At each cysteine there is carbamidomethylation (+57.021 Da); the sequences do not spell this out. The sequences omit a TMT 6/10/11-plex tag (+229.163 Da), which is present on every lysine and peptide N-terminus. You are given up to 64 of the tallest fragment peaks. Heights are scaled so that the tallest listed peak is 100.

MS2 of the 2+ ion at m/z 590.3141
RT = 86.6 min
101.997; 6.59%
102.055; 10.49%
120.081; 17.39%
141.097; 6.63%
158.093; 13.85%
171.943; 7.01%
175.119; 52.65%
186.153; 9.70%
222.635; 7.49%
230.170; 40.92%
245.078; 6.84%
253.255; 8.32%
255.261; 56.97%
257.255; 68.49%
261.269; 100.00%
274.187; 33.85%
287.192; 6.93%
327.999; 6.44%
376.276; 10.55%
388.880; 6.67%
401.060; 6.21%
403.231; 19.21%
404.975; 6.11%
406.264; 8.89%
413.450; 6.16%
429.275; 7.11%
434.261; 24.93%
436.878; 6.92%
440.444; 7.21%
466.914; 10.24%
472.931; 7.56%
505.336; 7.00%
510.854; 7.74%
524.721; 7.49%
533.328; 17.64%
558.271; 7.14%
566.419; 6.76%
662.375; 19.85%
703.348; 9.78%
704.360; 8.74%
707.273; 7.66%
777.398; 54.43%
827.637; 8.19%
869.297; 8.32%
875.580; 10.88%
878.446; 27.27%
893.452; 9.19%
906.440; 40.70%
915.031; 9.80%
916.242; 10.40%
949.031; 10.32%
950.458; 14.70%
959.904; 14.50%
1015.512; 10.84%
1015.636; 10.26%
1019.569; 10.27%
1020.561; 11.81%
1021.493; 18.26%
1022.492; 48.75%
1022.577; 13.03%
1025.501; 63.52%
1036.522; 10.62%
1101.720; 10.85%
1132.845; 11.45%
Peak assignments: immonium E at 102.055 | immonium F at 120.081 | y_1-NH3 at 158.093 | y_1 at 175.119 | intact tag at 230.170 | y_2 at 274.187 | b_1 at 287.192 | y_3 at 403.231 | a_2 at 406.264 | b_2 at 434.261 | a_3 at 505.336 | b_3 at 533.328 | b_4 at 662.375 | b_5 at 777.398 | a_6 at 878.446 | b_6 at 906.440
Interpretation: GFVEDEVR
Conf.: secure, 99%
Chemical formula: C49[13C]4H83N12[15N]O17
Theoretical neutral mass: 1178.6134 Da
Share of listed intensity explained: 35%
Backbone bonds with an ion: 7 of 7
Residues whose order the peaks leave open: none

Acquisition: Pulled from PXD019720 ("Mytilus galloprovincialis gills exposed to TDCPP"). The specimen is from Mytilus galloprovincialis. Sample details: run type: fraction series; material: gills; mixed conditions: control, solvent control (acetone) and TDCPP 10 µg/L at 7 and 28 days; extract: high pH reversed-phase peptide fraction; fraction: fraction 1. Protein digestion was performed with trypsin. MS instrument: LTQ Orbitrap Elite.